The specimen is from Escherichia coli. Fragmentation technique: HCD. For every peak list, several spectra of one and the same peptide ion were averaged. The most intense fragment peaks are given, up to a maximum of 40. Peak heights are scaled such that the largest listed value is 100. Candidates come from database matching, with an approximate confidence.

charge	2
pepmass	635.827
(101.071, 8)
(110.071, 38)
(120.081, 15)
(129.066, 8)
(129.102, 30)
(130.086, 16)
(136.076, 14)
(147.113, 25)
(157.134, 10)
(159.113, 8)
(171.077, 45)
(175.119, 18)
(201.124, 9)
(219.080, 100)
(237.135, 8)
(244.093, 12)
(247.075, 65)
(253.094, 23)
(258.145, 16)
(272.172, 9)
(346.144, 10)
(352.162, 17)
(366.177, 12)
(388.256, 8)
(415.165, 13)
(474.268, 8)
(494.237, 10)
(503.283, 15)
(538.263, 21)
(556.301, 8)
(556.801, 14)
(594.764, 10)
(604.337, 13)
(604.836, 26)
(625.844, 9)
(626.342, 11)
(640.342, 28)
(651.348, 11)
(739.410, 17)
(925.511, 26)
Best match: DMVSVVHDLQK 99%
Mods: none; Chemical formula: C54H91N15O18S; Share of listed intensity explained: 63%; Species: Escherichia coli
Annotated peaks:
imm. Q: 101.071
imm. H: 110.071
y1-H2O: 129.102
y1-NH3: 130.086
y1: 147.113
a2: 219.080
int(VH): 237.135
b2: 247.075
int(HD): 253.094
y2-NH3: 258.145
b3: 346.144
int(VHD): 352.162
int(HDL): 366.177
y3: 388.256
b4-H2O: 415.165
int(HDLQ): 494.237
y4: 503.283
y5: 640.342
y6: 739.410
y8: 925.511